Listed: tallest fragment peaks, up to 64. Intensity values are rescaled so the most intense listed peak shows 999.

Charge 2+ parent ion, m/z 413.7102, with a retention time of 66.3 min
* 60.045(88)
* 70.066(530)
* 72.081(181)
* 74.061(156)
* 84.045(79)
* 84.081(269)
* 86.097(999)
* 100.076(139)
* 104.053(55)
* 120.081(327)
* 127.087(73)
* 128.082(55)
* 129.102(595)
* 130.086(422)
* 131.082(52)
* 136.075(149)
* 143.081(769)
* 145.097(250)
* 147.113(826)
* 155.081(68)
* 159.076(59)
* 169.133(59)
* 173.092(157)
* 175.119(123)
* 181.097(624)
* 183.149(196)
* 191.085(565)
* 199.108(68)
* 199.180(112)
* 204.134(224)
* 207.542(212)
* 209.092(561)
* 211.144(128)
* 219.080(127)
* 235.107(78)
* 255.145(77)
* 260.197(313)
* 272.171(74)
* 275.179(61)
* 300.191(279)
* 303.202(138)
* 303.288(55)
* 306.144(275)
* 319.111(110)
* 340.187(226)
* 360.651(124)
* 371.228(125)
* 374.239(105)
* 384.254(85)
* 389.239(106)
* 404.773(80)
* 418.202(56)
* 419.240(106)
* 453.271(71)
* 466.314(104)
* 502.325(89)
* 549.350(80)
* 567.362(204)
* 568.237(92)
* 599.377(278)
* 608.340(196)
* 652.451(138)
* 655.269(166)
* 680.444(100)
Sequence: SMSFAVGK
Conf.: high, 98%
Monoisotopic mass: 825.4055 Da
Precursor mass error: +0.4 ppm
Residues the ladder does not order: S1-M2, S3-F4
Ion assignments:
  147.11 y1
  129.10 y1-H2O
  191.09 a2
  130.09 y1-NH3
  120.08 imm(F)
  306.14 internal-SFA
  84.08 imm(K-NH3)
  204.13 y2
  608.34 y6
  72.08 imm(V)
  303.20 y3
  219.08 b2
  374.24 y4
  60.05 a1
  104.05 imm(M)

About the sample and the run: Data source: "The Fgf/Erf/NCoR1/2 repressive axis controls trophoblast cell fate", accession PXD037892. The biological source of the sample is Mus musculus. Conditions of this sample: strain: TSGFP trophoblast stem cell line; material: trophoblast stem cells; genotype: Tbl1x-3xFlag overexpression; treatment: PD0325901; dose: 3 µM; extract: anti-FLAG co-immunoprecipitation of nuclear extract, on-bead digest; method: Q Exactive HF. Protease: trypsin. The experiment used HCD for fragmentation.